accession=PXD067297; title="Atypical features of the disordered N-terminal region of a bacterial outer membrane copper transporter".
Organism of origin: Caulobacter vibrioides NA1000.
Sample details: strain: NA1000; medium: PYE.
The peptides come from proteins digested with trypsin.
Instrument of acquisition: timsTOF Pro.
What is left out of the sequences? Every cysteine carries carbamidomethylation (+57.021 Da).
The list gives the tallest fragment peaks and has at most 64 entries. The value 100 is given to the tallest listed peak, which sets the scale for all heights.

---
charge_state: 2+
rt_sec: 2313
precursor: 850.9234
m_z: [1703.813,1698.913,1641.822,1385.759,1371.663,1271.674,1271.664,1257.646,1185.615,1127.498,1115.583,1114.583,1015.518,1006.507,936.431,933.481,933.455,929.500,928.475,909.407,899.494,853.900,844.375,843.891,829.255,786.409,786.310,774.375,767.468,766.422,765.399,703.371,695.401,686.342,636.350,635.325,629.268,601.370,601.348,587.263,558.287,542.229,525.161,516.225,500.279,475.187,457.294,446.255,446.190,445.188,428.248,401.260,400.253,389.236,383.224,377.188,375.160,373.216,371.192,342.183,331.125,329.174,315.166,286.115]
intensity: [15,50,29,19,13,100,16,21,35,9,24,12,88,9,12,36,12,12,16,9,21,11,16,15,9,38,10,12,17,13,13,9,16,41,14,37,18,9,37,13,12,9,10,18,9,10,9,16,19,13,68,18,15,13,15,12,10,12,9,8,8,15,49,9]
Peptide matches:
* TDIDAAVSYYGVGIEK | confident
Molecular formula: C76H117N17O27
Calculated mass: 1699.8305 Da
Error: +1.0 ppm
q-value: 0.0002
Protein: Carboxymethylenebutenolidase (CCNA_03874, A0A0H3CEA0)
Location: 134-149
Taxon: Caulobacter vibrioides
Stretches of unproven order: T1-I3, Y10-V12, I14-K16
Annotation:
ion	m/z
internal IDAA	371.192
y3+	389.236
y4-H2O+	428.248
b4+	445.188
y4+	446.255
b5+	516.225
b6+	587.263
b7+	686.342
y7+	765.399
y8+	928.475
b9+	936.431
y9+	1015.518
y10+	1114.583
y11+	1185.615
y13+	1371.663
Likely co-fragmented peptide: SGAVLPGIAPSNVYPTR (2+, m/z 849.96): b4+ 315.166, y3+ 373.216, b8+ 695.401, y12+ 1271.664